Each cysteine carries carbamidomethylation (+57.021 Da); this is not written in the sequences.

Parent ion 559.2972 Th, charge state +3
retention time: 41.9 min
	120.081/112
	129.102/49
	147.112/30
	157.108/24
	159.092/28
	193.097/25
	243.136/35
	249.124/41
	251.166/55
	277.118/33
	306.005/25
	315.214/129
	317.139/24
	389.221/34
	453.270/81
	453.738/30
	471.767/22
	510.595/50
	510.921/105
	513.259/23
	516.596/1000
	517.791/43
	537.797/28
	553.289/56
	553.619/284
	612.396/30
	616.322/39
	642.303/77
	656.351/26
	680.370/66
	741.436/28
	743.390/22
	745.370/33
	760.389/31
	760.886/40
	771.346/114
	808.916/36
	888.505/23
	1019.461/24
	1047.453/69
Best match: RCPVEEFEVRARK, probability 99%
Modified residues: only the fixed ones; Monoisotopic mass: 1674.8624 Da; Error: +4.4 ppm; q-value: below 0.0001; Protein match: Protein purity of essence (LOC113494523, A0A7E5VK81); Protein positions: 4935-4947; Precursor neutral mass: 1674.870 Da; Order taken from the database: P3-V4, F7-E8, V9-R12
Assignments:
	120.081/112 <imm(F)>
	129.102/49 <y1-H2O>
	147.112/30 <y1>
	157.108/24 <?>
	159.092/28 <?>
	193.097/25 <?>
	243.136/35 <?>
	249.124/41 <int(EF-CO)>
	251.166/55 <?>
	277.118/33 <int(EF)>
	306.005/25 <?>
	315.214/129 <y5 2+>
	317.139/24 <b2>
	389.221/34 <?>
	453.270/81 <y7 2+>
	453.738/30 <?>
	471.767/22 <?>
	510.595/50 <?>
	510.921/105 <?>
	513.259/23 <b4>
	516.596/1000 <?>
	517.791/43 <y8 2+>
	537.797/28 <?>
	553.289/56 <precursor-H2O 3+>
	553.619/284 <precursor-NH3 3+>
	612.396/30 <y5-NH3>
	616.322/39 <?>
	642.303/77 <b5>
	656.351/26 <?>
	680.370/66 <y11 2+>
	741.436/28 <y6-NH3>
	743.390/22 <?>
	745.370/33 <?>
	760.389/31 <y12 2+>
	760.886/40 <y12 2+ isotope>
	771.346/114 <b6>
	808.916/36 <?>
	888.505/23 <y7-NH3>
	1019.461/24 <a8>
	1047.453/69 <b8>

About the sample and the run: The sample was taken from Trichoplusia ni. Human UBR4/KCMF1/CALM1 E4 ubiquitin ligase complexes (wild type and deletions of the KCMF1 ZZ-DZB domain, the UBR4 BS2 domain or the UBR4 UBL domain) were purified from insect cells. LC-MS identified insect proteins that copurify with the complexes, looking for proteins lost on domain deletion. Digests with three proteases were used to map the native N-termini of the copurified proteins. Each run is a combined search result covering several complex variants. The sample: strain: High Five cells; material: purified recombinant human UBR4/KCMF1/CALM1 complex with copurified insect proteins; extract: HisTrap affinity and size-exclusion purification. The sample was digested using trypsin. Which instrument and fragmentation? Orbitrap Exploris 480 and HCD.